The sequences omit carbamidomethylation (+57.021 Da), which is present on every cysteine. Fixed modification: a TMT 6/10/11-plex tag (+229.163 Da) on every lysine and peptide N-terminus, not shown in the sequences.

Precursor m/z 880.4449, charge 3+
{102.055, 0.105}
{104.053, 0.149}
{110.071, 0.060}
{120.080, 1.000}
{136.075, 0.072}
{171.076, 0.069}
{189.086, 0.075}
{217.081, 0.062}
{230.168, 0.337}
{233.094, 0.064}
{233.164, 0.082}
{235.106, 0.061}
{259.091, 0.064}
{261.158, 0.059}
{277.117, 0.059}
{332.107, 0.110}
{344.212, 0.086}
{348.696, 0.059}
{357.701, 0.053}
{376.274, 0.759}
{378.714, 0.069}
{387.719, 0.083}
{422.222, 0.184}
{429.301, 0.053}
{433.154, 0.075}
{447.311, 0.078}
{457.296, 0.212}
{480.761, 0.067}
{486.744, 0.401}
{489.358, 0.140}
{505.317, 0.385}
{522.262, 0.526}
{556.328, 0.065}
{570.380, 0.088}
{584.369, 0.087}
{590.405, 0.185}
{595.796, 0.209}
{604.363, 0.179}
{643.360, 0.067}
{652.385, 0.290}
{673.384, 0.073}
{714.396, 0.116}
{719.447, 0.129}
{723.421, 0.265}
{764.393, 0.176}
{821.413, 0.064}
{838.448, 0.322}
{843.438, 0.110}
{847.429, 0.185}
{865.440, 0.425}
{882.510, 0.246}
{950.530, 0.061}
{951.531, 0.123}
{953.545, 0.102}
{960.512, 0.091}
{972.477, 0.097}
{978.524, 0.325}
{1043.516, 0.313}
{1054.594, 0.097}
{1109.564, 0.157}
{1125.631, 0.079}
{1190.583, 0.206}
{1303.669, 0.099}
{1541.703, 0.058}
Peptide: NIFCTIMTSEDFLDAFEK
Match confidence: near certain
Calculated mass: 2638.3065 Da
Matched intensity: 60%
Backbone bonds with an ion: 14 of 17
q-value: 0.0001
Neutral mass: 2638.313 Da
Labelled peaks:
* 102.055 = Imm-E
* 104.053 = Imm-M
* 120.080 = Imm-F
* 171.076 = TS-18 internal
* 189.086 = TS internal
* 217.081 = SE internal
* 230.168 = tag ion
* 233.094 = MT internal
* 233.164 = IF-28 internal
* 261.158 = IF internal
* 277.117 = FE internal
* 332.107 = SED internal
* 344.212 = b1
* 376.274 = y1
* 429.301 = a2
* 433.154 = TSED internal
* 457.296 = b2
* 505.317 = y2
* 604.363 = b3
* 652.385 = y3
* 723.421 = y4
* 764.393 = b4
* 838.448 = y5
* 847.429 = b5-18
* 865.440 = b5
* 950.530 = a6
* 951.531 = y6
* 960.512 = b6-18
* 978.524 = b6
* 1109.564 = b7
* 1541.703 = b11

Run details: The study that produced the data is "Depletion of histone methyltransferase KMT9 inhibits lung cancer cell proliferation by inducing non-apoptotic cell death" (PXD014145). The material is from Homo sapiens. Cells lysed in RapiGest/HEPES, reduced (DTT), alkylated (iodoacetamide), two-step trypsin digestion, iST desalting, TMT-10plex labelling, high-pH reversed-phase fractionation; nanoLC C18 on Q Exactive Plus, DDA top-10. Conditions of this sample: strain: A549; material: cells; time: 3 days after transfection; medium: DMEM with 10% fetal calf serum; mixed conditions: siControl and siKMT9alpha knock-down, 4 replicates each. Proteins were digested with trypsin. The method of fragmentation was HCD.